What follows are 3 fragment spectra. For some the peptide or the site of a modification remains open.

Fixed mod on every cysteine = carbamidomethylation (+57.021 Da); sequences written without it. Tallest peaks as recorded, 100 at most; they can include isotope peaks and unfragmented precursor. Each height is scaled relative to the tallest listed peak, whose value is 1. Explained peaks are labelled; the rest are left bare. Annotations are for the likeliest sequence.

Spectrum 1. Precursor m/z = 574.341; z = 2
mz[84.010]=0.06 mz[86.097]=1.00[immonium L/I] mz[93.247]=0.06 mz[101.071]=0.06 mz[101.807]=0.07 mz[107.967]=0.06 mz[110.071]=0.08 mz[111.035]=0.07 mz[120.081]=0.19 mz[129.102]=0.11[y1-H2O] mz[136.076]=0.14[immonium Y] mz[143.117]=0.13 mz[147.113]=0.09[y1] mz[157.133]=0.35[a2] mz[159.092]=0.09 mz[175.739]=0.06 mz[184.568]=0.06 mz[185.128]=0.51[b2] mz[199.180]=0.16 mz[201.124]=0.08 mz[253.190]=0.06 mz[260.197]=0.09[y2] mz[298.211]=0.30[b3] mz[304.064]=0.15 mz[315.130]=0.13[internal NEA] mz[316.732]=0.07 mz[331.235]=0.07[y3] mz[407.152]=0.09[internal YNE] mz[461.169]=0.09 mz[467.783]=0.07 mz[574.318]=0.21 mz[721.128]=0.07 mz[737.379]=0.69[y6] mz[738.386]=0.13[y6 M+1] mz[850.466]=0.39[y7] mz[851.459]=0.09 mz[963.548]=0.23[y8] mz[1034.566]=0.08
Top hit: LALIYNEALK - 99%
PTMs: none
Backbone bonds with an ion: 6 of 9
Peptide ends: one end was not made by the enzyme
Stretches of unproven order: L1-A2, Y5-E7

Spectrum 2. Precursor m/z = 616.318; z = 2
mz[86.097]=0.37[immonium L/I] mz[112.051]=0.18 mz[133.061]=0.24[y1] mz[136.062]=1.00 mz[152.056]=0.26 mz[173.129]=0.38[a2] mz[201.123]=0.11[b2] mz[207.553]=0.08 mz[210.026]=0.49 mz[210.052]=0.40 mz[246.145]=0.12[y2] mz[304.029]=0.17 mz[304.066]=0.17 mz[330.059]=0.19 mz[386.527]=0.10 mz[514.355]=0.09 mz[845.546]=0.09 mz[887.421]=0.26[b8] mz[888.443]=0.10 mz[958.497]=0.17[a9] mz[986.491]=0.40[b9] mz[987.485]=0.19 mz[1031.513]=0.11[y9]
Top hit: TVETRDGQVIN - 80%; or anything else - 20%

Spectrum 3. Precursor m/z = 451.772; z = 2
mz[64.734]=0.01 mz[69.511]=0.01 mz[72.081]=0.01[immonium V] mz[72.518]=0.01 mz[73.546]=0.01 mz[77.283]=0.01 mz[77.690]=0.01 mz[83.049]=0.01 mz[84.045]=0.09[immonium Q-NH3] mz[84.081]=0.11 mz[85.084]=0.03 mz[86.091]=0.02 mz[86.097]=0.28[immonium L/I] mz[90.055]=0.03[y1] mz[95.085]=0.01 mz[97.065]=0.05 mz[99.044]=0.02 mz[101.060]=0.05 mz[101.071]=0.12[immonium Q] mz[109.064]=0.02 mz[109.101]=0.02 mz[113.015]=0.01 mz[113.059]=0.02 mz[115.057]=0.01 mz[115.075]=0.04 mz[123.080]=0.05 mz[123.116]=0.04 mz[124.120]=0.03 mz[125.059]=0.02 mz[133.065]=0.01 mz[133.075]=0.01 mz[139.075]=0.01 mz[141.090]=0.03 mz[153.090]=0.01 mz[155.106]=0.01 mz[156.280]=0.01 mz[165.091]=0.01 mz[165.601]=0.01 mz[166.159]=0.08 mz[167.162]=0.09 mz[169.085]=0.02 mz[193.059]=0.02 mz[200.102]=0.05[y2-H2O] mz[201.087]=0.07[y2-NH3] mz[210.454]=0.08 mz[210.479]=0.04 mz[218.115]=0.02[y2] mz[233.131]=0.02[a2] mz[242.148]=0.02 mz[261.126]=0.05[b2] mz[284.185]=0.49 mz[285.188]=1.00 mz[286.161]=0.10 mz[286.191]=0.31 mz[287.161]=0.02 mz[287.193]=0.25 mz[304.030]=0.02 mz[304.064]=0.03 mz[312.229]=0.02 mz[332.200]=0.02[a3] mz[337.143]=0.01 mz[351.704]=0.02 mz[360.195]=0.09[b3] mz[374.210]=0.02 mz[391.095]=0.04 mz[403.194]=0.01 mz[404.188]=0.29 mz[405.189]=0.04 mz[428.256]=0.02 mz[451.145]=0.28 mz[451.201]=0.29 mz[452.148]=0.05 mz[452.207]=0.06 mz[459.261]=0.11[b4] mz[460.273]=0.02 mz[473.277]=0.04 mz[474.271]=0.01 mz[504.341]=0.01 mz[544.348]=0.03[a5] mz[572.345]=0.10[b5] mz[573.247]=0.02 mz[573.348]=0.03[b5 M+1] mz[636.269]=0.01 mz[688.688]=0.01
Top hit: M[+15.9949]LVVLLQA - 80%; or anything else - 20%

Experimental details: Protease: trypsin. What were the spectra measured on? Q Exactive HF.